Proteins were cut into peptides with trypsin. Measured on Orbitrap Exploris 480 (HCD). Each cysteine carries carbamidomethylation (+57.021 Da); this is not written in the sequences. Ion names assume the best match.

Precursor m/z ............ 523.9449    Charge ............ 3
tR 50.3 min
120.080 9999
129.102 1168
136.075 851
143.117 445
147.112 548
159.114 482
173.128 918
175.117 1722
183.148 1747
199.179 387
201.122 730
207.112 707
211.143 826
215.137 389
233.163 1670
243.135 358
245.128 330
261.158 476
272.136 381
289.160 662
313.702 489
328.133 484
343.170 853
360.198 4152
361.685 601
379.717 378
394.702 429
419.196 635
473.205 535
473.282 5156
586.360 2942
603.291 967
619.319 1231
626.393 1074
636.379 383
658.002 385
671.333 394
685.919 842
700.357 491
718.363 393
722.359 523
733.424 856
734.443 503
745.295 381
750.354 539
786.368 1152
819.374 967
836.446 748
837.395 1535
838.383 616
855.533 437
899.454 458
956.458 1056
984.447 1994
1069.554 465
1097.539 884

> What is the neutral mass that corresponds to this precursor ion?
Taking the proton mass 1.00728 off the m/z and then multiplying by 3 gives 1568.813 Da.

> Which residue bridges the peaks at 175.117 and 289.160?
The match is asparagine (N): gap 114.043, residue mass 114.043.

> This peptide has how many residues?
13 residues.

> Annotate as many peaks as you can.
{"120.080": "F immonium", "473.282": "y4", "360.198": "y3", "586.360": "y5", "984.447": "b8", "175.117": "y1", "233.163": "int. FL-CO", "837.395": "b7", "956.458": "a8", "603.291": "b5", "819.374": "b7-H2O", "1097.539": "b9", "733.424": "y6", "343.170": "b3", "136.075": "Y immonium", "289.160": "y2", "419.196": "b7(2+)", "750.354": "b6", "722.359": "a6", "261.158": "int. FL", "272.136": "y2-NH3"}

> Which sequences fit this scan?
1. ADRPYFSFLIANR [99%]

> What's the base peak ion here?
You are looking at F immonium at m/z 120.080, which corresponds to the immonium ion of phenylalanine.

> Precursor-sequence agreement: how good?
Calculated m/z 523.9439 implies an error of +1.9 ppm.

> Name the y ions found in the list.
y1, y2, y3, y4, y5 and y6.